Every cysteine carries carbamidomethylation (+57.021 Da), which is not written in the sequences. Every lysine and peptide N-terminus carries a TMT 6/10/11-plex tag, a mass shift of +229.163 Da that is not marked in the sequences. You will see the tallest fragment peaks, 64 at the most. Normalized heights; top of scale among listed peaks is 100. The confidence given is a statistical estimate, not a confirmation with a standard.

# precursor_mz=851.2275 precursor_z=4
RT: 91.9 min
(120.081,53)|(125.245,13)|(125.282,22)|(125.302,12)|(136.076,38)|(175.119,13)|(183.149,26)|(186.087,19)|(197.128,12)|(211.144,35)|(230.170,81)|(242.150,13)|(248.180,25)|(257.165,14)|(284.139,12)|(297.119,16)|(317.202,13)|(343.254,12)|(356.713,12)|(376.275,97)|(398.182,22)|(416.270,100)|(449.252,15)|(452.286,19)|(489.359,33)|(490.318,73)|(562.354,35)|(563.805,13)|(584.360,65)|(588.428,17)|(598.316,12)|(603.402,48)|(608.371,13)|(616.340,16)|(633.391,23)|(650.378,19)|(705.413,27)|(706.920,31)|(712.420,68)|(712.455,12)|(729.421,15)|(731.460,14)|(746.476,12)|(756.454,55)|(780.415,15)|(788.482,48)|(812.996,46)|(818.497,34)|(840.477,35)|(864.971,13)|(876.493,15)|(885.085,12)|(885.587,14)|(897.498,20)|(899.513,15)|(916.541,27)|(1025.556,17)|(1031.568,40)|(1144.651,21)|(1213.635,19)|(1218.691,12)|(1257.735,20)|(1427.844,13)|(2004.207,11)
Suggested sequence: SVPAQQGQTSPLLQYFGILLDQGQLNK
Confidence: firm
Modifications: only the fixed ones | Elemental formula: C148[13C]8H251N37[15N]2O45 | Theoretical neutral mass: 3400.8760 Da | Error: +1.4 ppm | Matched intensity: 62% | Bond coverage: 18 of 26 | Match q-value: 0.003 | Specificity: one end was not made by the enzyme
Fragment ions: 120.08: imm. F | 136.08: imm. Y | 183.15: int. PL-CO | 186.09: int. QG | 197.13: int. VP | 211.14: int. PL | 230.17: cleaved tag | 242.15: int. LQ | 317.20: b1 | 376.28: y1 | 416.27: b2 | 452.29: int. PLLQ | 490.32: y2 | 584.36: b4 | 603.40: y3 | 705.41: y11-H2O++ | 712.42: b5 | 731.46: y4 | 788.48: y5 | 840.48: b6 | 897.50: b7 | 899.51: y6-NH3 | 916.54: y6 | 1025.56: b8 | 1031.57: y7 | 1144.65: y8 | 1213.64: b10 | 1257.74: y9 | 1427.84: y11

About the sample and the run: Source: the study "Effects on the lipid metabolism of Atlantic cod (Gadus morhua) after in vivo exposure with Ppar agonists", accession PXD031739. Organism(s): Gadus morhua. Juvenile male Atlantic cod were injected with the Ppar agonists WY-14,643 or GW501516 at low and high dose, or with solvent control. Liver proteomics with TMT 10-plex labelling was used to study effects on lipid metabolism. Sample conditions: material: liver. enzyme=trypsin. MS2 spectra: HCD, acquired on Q Exactive.